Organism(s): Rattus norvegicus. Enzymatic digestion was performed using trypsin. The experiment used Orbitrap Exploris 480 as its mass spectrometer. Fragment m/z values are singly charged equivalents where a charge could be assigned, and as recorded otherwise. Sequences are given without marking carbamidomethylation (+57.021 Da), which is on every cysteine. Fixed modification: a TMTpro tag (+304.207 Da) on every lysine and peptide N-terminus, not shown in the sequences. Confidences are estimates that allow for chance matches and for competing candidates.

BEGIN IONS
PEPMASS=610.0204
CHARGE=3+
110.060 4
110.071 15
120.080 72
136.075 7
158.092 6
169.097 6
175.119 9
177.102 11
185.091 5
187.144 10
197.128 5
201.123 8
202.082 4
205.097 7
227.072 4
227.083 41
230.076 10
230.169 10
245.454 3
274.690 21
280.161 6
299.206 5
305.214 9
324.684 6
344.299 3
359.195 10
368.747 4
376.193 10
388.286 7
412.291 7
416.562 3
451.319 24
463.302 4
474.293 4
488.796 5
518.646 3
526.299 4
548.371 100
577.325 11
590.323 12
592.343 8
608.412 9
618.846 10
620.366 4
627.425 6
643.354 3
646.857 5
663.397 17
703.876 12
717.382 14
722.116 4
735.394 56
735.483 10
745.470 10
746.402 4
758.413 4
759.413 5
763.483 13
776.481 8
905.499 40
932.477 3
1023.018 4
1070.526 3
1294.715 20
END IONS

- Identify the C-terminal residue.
  It is lysine (K).

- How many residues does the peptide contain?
  A total of 12 residues.

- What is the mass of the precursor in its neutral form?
  1827.039 Da, found by subtracting 1.00728 from the m/z and multiplying the difference by 3.

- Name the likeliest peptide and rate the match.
  - GSQASLGFLDPK	0.99

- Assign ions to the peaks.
  451.32: y1 | 548.37: y2 | 274.69: y2++ | 663.40: y3 | 776.48: y4 | 577.33: b3 | 735.39: b5 | 905.50: b7 | 717.38: b5-H2O | 177.10: internal GF-CO | 201.12: internal SL | 205.10: internal GF | 120.08: F immonium | 305.21: tag ion